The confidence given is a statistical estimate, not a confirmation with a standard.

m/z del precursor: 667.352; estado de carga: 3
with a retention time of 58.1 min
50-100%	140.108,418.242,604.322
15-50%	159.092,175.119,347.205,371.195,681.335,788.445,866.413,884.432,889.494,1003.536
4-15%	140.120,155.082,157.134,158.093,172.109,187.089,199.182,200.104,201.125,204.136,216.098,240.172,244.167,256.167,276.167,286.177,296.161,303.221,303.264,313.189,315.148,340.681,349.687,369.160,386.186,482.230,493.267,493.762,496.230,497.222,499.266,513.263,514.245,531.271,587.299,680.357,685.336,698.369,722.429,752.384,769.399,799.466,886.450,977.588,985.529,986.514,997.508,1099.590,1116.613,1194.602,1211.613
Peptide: QAWQK[Propionyl]ADINTK[Propionyl]WAATR
How sure: very likely
Explained intensity: 74%
Bond coverage: 14 of 15
Protein match: Large ribosomal subunit protein eL14 (RPL14, P50914)
Organism: Homo sapiens
Peak annotations:
604.322	y5
418.242	y4
1003.536	y8
889.494	y7
159.092	Imm-W
788.445	y6
347.205	y3
175.119	y1
866.413	b7-H2O
681.335	b5-NH3
884.432	b7
371.195	internal-K[Propionyl]AD
986.514	y8-NH3
985.529	y8-H2O
276.167	y2
499.266	b8(2+)
514.245	b4
315.148	internal-WQ
386.186	b3
698.369	b5
313.189	internal-QK[Propionyl]
1194.602	b10-H2O
349.687	b5(2+)
752.384	b6-NH3
200.104	b2
497.222	b4-NH3
1116.613	y9
997.508	b8
769.399	b6
172.109	a2
587.299	y5-NH3
369.160	b3-NH3
493.267	y8-H2O(2+)
216.098	internal-NT
1099.590	y9-NH3
496.230	b4-H2O
286.177	internal-TK[Propionyl]
680.357	b5-H2O
256.167	internal-K[Propionyl]A
340.681	b5-H2O(2+)
158.093	y1-NH3
493.762	y8-NH3(2+)

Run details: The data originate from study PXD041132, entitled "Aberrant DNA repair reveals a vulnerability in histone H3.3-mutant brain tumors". Sample: Homo sapiens. Sample conditions: strain: U2OS; material: cells (histone gel bands from total extract). Enzymatic digestion was performed using trypsin. Fragmentation by HCD; spectra measured on Q Exactive HF.